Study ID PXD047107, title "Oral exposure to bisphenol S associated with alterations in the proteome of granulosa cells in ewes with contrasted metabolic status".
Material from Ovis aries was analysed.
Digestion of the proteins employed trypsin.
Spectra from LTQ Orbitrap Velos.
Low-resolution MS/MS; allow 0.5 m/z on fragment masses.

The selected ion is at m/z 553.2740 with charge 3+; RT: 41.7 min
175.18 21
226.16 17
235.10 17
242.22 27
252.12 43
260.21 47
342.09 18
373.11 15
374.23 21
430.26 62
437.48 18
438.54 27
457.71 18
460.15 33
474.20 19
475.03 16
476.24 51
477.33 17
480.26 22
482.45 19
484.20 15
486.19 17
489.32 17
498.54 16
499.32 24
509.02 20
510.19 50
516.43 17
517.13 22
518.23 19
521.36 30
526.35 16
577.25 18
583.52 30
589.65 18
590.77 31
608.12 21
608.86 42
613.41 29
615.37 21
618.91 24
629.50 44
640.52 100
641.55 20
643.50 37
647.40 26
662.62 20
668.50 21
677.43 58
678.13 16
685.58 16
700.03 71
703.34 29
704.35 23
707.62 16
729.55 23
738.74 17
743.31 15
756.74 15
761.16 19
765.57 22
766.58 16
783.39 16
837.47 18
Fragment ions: none
Suggested sequence: none found
Observed mass: 1656.800 Da